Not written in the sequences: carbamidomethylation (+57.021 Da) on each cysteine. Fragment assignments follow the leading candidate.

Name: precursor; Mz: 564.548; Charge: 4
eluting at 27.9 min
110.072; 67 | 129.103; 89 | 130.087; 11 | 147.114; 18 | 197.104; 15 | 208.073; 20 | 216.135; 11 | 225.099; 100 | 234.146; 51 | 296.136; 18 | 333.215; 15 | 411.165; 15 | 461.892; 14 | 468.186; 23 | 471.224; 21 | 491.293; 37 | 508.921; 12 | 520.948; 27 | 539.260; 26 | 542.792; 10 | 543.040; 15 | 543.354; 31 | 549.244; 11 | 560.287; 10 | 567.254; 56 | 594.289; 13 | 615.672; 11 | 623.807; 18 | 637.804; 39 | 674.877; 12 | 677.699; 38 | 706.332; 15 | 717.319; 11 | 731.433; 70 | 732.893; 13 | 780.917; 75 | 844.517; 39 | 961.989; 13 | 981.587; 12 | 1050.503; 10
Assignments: 147.114 (y1 +K) | 234.146 (y2 +S) | 333.215 (y3 +V) | 543.354 (y5 +PL) | 731.433 (y7 +ST) | 844.517 (y8 +I) | 491.293 (y9++ +H) | 674.877 (y12++ +VMH) | 780.917 (y14++ +PD) | 520.948 (y14+++) | 615.672 (y17+++ +GVK) | 677.699 (y19+++ +AN[+0.9840]) | 542.792 (y20++++ +H) | 225.099 (b2 +SH) | 296.136 (b3 +A) | 411.165 (b4 +N[+0.9840]) | 468.186 (b5 +G) | 567.254 (b6 +V) | 637.804 (b12++) | 706.332 (b13++ +H) | 471.224 (b13+++) | 508.921 (b14+++ +I) | 961.989 (b18++) | 129.103 (y1-H2O) | 130.087 (y1-NH3) | 216.135 (y2-H2O) | 549.244 (b6-H2O) | 197.104 (a2) | 539.260 (a6) | 560.287 (parent-NH3++++) | 717.319 (PDVMHH internal) | 110.072 (Imm-H) | 543.040 (y20++++ isotope)
Ranked matches:
  SHAN[+0.9840]GVKPDVMHHISTPLVSK, probability 99%
Modifications: deamidation on N4
Monoisotopic mass: 2254.1528 Da
Backbone bonds with an ion: 15 of 20
From protein: E3 ubiquitin-protein ligase pellino homolog 3 (PELI3, Q8N2H9)
Protein positions: 98-118
Taxon: Homo sapiens
Residues the ladder does not order: P8-D9, V10-H12, S15-T16, P17-L18

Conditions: Organism: Homo sapiens. For digestion, trypsin was used. The spectra were recorded with HCD fragmentation.